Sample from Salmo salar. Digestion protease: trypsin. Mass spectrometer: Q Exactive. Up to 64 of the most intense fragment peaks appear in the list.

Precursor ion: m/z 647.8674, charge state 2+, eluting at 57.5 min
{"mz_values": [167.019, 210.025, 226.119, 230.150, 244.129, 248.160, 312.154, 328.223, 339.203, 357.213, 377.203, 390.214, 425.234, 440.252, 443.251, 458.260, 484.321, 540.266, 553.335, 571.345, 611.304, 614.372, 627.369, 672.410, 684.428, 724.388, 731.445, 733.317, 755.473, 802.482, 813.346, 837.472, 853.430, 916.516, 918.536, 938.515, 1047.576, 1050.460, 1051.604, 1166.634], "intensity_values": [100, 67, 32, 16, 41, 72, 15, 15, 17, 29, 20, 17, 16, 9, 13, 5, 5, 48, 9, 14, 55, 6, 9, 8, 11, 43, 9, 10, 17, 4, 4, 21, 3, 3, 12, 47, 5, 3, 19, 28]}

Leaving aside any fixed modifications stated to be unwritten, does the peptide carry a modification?
No modifications to list.

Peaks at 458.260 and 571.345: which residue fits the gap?
The interval measures 113.085 and matches leucine or isoleucine (L/I), residue mass 113.084.

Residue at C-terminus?
K, lysine.

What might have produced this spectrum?
1. KDITLLAYETK (0.99)

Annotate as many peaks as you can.
m/z 248.160: y(2) +TK
m/z 377.203: y(3) +E
m/z 540.266: y(4) +Y
m/z 611.304: y(5) +A
m/z 724.388: y(6) +L
m/z 837.472: y(7) +L
m/z 938.515: y(8) +T
m/z 1051.604: y(9) +I
m/z 1166.634: y(10) +D
m/z 244.129: b(2) +KD
m/z 357.213: b(3) +I
m/z 458.260: b(4) +T
m/z 571.345: b(5) +L
m/z 684.428: b(6) +L
m/z 755.473: b(7) +A
m/z 918.536: b(8) +Y
m/z 1047.576: b(9) +E
m/z 230.150: y(2)-H2O
m/z 226.119: b(2)-H2O
m/z 339.203: b(3)-H2O
m/z 440.252: b(4)-H2O
m/z 553.335: b(5)-H2O
m/z 328.223: int. ITL
m/z 443.251: int. DITL

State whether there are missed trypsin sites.
Yes; the enzyme missed 1, after K1.

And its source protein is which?
Complement C3 (LOC106569365, A0A1S3LZ12), residues 431 to 441.

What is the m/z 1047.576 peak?
m/z 1047.576 = b(9); the first 9 residues (KDITLLAYE), charge 1+.

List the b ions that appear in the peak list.
b2, b3, b4, b5, b6, b7, b8 and b9.